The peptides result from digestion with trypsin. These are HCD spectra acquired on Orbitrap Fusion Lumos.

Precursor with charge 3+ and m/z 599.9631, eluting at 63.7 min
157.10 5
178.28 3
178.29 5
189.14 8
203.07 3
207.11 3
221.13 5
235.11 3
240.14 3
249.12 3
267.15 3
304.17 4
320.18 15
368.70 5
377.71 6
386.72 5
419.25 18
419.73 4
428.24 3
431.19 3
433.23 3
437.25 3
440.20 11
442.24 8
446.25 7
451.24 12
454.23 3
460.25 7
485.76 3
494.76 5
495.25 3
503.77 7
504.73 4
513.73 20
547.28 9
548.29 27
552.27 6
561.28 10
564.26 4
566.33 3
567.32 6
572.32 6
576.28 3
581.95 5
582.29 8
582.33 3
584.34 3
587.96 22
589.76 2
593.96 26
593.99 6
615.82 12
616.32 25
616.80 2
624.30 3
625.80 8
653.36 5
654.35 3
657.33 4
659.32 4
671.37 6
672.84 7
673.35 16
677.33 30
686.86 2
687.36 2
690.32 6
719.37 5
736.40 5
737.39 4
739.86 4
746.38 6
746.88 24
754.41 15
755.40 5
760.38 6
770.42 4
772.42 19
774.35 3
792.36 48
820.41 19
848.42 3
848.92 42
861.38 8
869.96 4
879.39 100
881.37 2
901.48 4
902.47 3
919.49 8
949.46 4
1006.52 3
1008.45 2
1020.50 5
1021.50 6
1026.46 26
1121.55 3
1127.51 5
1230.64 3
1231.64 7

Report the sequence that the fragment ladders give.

A precursor at m/z 599.9631 with charge 3+ means a neutral mass of 1796.867 Da.

y ladder (C-terminus first), start = water + proton (19.018):
y 189.14: +170.12 = perhaps A + V, or G + L/I (order unknown)
y 320.18: +131.04 = M
y 419.25: +99.07 = V
y 548.29: +129.04 = E
y 677.33: +129.04 = E
y 792.36: +115.03 = D
y 879.39: +87.03 = S
y 1026.46: +147.07 = F
y 1127.51: +101.05 = T
Remainder from the last y ion to MH+: 670.36 = a gap of unknown composition

b series from the N-terminal end, starting value H+ (1.007):
b 584.34: +583.33 = a gap of unknown composition
b 671.37: +87.03 = S
b 772.42: +101.05 = T
b 919.49: +147.07 = F
b 1006.52: +87.03 = S
b 1121.55: +115.03 = D

From these steps alone: [gap 583.33]STFSDEEVM[gap 170.12].

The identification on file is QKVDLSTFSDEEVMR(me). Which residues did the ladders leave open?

583.33: QKVDL, 583.333 by calculation
170.12: R(me), 170.117 by calculation
Total: 1796.861 Da calculated, 1796.867 Da from the precursor.

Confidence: 0.90
Peak identities:
189.14	y1
320.18	y2
419.25	y3
548.29	y4
677.33	y5
792.36	y6
879.39	y7
440.20	y7(2+)
1026.46	y8
513.73	y8(2+)
1127.51	y9
564.26	y9(2+)
584.34	b5
671.37	b6
772.42	b7
386.72	b7(2+)
919.49	b8
460.25	b8(2+)
1006.52	b9
503.77	b9(2+)
1121.55	b10
561.28	b10(2+)
625.80	b11(2+)
690.32	b12(2+)
739.86	b13(2+)
659.32	y5-18
774.35	y6-18
861.38	y7-18
431.19	y7-18(2+)
1008.45	y8-18
504.73	y8-18(2+)
240.14	b2-17
454.23	b4-17
566.33	b5-18
567.32	b5-17
653.36	b6-18
654.35	b6-17
754.41	b7-18
755.40	b7-17
377.71	b7-18(2+)
901.48	b8-18
902.47	b8-17
451.24	b8-18(2+)
494.76	b9-18(2+)
495.25	b9-17(2+)
552.27	b10-18(2+)
616.80	b11-18(2+)
593.96	prec-18(3+)
203.07	internal SD
207.11	internal FS-28
221.13	internal TF-28
235.11	internal FS
249.12	internal TF